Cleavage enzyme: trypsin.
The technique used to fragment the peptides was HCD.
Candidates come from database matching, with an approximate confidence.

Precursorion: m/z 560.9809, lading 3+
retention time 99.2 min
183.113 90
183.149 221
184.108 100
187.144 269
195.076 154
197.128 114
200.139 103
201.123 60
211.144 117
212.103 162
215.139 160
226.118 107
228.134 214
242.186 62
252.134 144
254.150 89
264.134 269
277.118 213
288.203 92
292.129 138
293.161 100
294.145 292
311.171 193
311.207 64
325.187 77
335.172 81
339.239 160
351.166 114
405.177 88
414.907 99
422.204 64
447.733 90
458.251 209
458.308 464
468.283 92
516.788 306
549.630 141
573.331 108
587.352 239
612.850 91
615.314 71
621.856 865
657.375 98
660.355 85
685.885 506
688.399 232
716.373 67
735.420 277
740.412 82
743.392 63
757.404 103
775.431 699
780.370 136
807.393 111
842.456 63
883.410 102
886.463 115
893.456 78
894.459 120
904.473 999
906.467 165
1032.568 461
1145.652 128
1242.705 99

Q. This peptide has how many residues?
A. Length: 16 residues.

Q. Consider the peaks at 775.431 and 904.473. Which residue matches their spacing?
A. Gap of 129.042 observed, consistent with residue mass 129.043 for glutamate (E).

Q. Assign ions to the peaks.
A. 288.20 -> y2 | 458.31 -> y4 | 587.35 -> y5 | 688.40 -> y6 | 775.43 -> y7 | 904.47 -> y8 | 1032.57 -> y9 | 516.79 -> y9++ | 1145.65 -> y10 | 573.33 -> y10++ | 1242.71 -> y11 | 621.86 -> y11++ | 657.38 -> y12++ | 685.89 -> y13++ | 735.42 -> y14++ | 212.10 -> b2 | 311.17 -> b3 | 886.46 -> y8-H2O | 612.85 -> y11-H2O++ | 195.08 -> b2-NH3 | 293.16 -> b3-H2O | 294.15 -> b3-NH3 | 351.17 -> b4-NH3 | 422.20 -> b5-NH3 | 184.11 -> a2 | 183.15 -> int. PL-CO | 197.13 -> int. PV | 211.14 -> int. PL | 226.12 -> int. GAP | 228.13 -> int. VGA | 242.19 -> int. LK | 254.15 -> int. PVG | 325.19 -> int. PVGA | 339.24 -> int. PLK | 468.28 -> int. PLKE

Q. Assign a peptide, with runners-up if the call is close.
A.
- NPVGAPLKESTEGIIR, 99%

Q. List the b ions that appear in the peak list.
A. b2 and b3.

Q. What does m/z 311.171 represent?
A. Peak m/z 311.171 -> b3: the first 3 residues (NPV), charge 1+.

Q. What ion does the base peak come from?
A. m/z 904.473 is identified as y8, representing the last 8 residues (ESTEGIIR), charge 1+.

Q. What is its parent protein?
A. START domain-containing protein (CT1170, Q8KD84), residues 196 to 211.